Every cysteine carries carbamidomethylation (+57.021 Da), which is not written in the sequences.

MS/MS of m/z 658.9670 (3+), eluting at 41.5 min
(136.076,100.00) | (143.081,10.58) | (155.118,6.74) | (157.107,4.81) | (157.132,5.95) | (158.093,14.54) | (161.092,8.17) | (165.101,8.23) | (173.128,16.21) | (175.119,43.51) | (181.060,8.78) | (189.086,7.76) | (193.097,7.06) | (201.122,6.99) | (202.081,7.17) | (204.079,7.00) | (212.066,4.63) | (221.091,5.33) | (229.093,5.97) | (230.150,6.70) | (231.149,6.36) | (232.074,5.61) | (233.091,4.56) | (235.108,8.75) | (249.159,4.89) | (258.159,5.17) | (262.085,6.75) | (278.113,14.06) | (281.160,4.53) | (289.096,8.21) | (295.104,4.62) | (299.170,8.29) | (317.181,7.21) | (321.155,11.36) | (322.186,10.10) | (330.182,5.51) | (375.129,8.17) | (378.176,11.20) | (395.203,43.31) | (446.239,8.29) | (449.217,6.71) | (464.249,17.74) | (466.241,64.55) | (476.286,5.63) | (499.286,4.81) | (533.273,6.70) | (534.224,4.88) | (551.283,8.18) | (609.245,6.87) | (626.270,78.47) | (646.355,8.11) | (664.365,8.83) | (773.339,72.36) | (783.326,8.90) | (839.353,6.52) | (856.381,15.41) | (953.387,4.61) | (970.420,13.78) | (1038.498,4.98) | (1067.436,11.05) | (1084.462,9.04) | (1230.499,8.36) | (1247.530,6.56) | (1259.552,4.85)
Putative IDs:
1. STKFSIYNNM[Oxidation]FCAGYR, almost certain, 99%
PTMs: oxidation on M10
Elemental formula: C87H127N23O26S2
Precursor error: +1.4 ppm
Matched intensity: 81%
Backbone bonds with an ion: 10 of 15
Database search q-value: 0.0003
Neutral mass: 1973.879 Da
Matched peaks:
136.076 imm Y
157.107 y1-H2O
158.093 y1-NH3
161.092 a2
173.128 internal SI-CO
175.119 y1
189.086 b2
193.097 internal GY-CO
201.122 internal SI
204.079 internal CA-CO
221.091 internal GY
229.093 internal NN
230.150 internal TK
232.074 internal CA
235.108 internal FS
262.085 internal NM[Oxidation]
278.113 internal YN
289.096 internal CAG
299.170 b3-H2O
317.181 b3
321.155 y2-NH3
378.176 y3-NH3
395.203 y3
446.239 b4-H2O
449.217 y4-NH3
464.249 b4
466.241 y4
476.286 internal KFSI
533.273 b5-H2O
551.283 b5
609.245 y5-NH3
626.270 y5
646.355 b6-H2O
664.365 b6
773.339 y6
856.381 y7-CH4SO
970.420 y8-CH4SO
1084.462 y9-CH4SO
1247.530 y10-CH4SO

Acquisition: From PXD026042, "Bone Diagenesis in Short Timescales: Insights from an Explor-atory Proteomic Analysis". This one is from Rattus rattus. Sample details: material: limb bone; extract: acid-insoluble guanidine hydrochloride extract. Enzyme: trypsin. What were the spectra measured on? Q Exactive HF.